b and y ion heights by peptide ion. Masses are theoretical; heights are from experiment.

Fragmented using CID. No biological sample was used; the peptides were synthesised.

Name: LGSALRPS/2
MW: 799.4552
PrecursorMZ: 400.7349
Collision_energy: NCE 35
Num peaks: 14
171.113 289 b_2+
203.103 377 y_2+
258.145 133 b_3+
315.682 266 y_6++
329.182 178 b_4+
344.193 44 y_7++
348.214 111 b_7++
359.204 377 y_3+
442.266 200 b_5+
472.288 999 y_4+
543.325 355 y_5+
598.367 533 b_6+
630.357 866 y_6+
687.378 289 y_7+

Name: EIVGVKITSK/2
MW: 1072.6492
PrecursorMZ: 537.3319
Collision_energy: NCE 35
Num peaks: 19
234.145 50 y_2+
243.134 200 b_2+
335.193 70 y_3+
338.224 10 y_6++
342.202 40 b_3+
366.734 110 y_7++
399.224 70 b_4+
416.269 999 y_8++
448.277 120 y_4+
472.811 210 y_9++
498.292 70 b_5+
576.372 370 y_5+
626.387 10 b_6+
675.440 90 y_6+
732.461 669 y_7+
739.471 50 b_7+
831.530 549 y_8+
840.519 40 b_8+
927.551 50 b_9+

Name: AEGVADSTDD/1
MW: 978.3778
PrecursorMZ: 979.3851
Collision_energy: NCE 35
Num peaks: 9
543.241 400 b_6+
552.178 330 y_5+
623.216 609 y_6+
630.273 110 b_7+
722.284 100 y_7+
731.321 210 b_8+
779.305 430 y_8+
846.348 999 b_9+
908.348 150 y_9+

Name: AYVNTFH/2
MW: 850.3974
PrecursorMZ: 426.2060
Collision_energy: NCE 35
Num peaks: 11
235.108 500 b_2+
303.145 30 y_2+
309.156 50 y_5++
334.176 170 b_3+
390.687 70 y_6++
404.193 90 y_3+
448.219 20 b_4+
518.236 410 y_4+
549.267 10 b_5+
617.304 999 y_5+
780.367 10 y_6+

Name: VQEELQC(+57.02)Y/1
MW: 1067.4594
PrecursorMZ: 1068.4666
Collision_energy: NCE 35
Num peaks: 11
342.112 140 y_2+
357.177 30 b_3+
470.170 320 y_3+
486.219 90 b_4+
583.254 190 y_4+
599.304 370 b_5+
712.297 90 y_5+
727.362 949 b_6+
841.340 230 y_6+
887.393 999 b_7+
969.398 30 y_7+

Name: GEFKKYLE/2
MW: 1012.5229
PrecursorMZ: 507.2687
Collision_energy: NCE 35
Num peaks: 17
148.060 30 y_1+
187.071 70 b_2+
261.145 50 y_2+
276.655 30 y_4++
334.140 20 b_3+
340.703 40 y_5++
377.200 10 b_6++
414.237 999 y_6++
424.208 20 y_3+
433.742 200 b_7++
478.758 30 y_7++
552.303 100 y_4+
590.330 30 b_5+
680.398 290 y_5+
753.393 70 b_6+
827.466 120 y_6+
866.477 110 b_7+

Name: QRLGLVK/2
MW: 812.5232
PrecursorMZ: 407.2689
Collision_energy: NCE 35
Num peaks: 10
147.113 216 y_1+
228.140 27 b_4++
246.181 108 y_2+
285.167 54 b_2+
334.216 27 b_6++
398.251 999 b_3+
529.371 54 y_5+
568.357 324 b_5+
667.425 729 b_6+
685.472 81 y_6+